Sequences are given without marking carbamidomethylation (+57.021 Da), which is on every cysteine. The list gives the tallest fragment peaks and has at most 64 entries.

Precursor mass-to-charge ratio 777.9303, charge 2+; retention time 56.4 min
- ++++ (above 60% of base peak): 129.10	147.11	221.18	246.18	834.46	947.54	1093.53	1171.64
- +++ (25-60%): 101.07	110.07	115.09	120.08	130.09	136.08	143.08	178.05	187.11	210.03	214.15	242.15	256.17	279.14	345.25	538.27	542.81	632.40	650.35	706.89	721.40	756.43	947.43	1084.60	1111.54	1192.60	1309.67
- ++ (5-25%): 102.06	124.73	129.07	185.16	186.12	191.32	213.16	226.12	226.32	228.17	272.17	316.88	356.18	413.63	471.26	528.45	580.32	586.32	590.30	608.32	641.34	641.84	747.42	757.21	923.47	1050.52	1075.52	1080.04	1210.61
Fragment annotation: 147.11 is y1 +K, 246.18 is y2 +V, 345.25 is y3 +V, 632.40 is y6 +TSV, 747.42 is y7 +D, 834.46 is y8 +S, 947.54 is y9 +I, 1084.60 is y10 +H, 542.81 is y10++, 1171.64 is y11 +S, 586.32 is y11++, 650.35 is y12++ +Q, 706.89 is y13++ +L, 143.08 is b1 +[+43.0058]-V, 256.17 is b2 +L, 471.26 is b4 +QS, 608.32 is b5 +H, 721.40 is b6 +I, 923.47 is b8 +SD, 1111.54 is b10 +TS, 1210.61 is b11 +V, 1309.67 is b12 +V, 129.10 is y1-H2O, 130.09 is y1-NH3, 641.34 is y12-H2O++, 641.84 is y12-NH3++, 590.30 is b5-H2O, 1093.53 is b10-H2O, 1192.60 is b11-H2O, 115.09 is a1, 228.17 is a2, 580.32 is a5, 187.11 is int. SV, 214.15 is int. LQ-CO, 242.15 is int. LQ, 101.07 is immonium Q, 110.07 is immonium H
First choice: [+43.0058]-VLQSHISDTSVVVK
Probability: 0.90
Chemical formula: C67H115N19O23 | Calculated monoisotopic mass: 1553.8413 Da | Explained intensity: 68% | Bond coverage: 12 of 13 | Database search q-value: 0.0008 | Measured neutral mass: 1553.846 Da | Residues whose order the peaks leave open: T9-S10

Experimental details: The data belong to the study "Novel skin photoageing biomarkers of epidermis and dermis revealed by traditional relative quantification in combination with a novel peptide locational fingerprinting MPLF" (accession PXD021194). Derived from Homo sapiens. Recorded for this sample: material: skin epidermis. Peptides were generated by digestion with trypsin. Tandem mass spectra were obtained on Q Exactive by means of HCD fragmentation.